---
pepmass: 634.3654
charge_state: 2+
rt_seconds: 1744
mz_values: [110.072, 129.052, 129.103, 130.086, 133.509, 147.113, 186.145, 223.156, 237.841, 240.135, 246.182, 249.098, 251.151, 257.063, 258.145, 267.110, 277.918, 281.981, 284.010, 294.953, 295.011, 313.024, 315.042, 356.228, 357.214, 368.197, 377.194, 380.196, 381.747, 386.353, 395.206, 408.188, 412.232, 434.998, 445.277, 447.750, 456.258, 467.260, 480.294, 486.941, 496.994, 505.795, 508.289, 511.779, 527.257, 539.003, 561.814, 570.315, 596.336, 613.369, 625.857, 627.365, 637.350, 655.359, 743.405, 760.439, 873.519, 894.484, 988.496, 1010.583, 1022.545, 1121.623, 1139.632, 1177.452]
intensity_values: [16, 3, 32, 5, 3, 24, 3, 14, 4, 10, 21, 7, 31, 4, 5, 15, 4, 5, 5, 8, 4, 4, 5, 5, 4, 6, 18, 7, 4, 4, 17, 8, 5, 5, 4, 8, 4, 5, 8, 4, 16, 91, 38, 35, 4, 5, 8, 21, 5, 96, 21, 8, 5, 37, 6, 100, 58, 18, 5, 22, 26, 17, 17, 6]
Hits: {"KEHLFPAAQVK": "high"}
PTMs: none
Precursor mass error: +6.1 ppm
Share of listed intensity explained: 88%
Source protein: Short-chain specific acyl-CoA dehydrogenase, mitochondrial (ACADS, P16219)
Position in protein: 62-72
Species: Homo sapiens
Neutral mass: 1266.716 Da
Order taken from the database: P6-A7
Interpreted peaks: y7 760.439, y6 613.369, y9(2+) 505.795, y8 873.519, b4 508.289, b5 655.359, b9(2+) 511.779, y1-H2O 129.103, HL internal 251.151, b9 1022.545, y1 147.113, y9 1010.583, precursor-NH3(2+) 625.857, y2 246.182, y10(2+) 570.315, b8 894.484, b3-H2O 377.194, b3 395.206, b10 1121.623, y10 1139.632, H immonium 110.072, EH internal 267.110, HL-CO internal 223.156, b2-H2O 240.135, a5 627.365, b8(2+) 447.750, a4 480.294, EHL internal 380.196, EH-H2O internal 249.098, b6-NH3(2+) 368.197, y7-NH3 743.405, b7(2+) 412.232, b2 258.145, b5-H2O 637.350, PAAQV internal 467.260, y6-NH3 596.336, y1-NH3 130.086, y3-H2O 356.228, y4 445.277, y3-NH3 357.214

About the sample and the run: Source species: Homo sapiens. Fragmentation | HCD.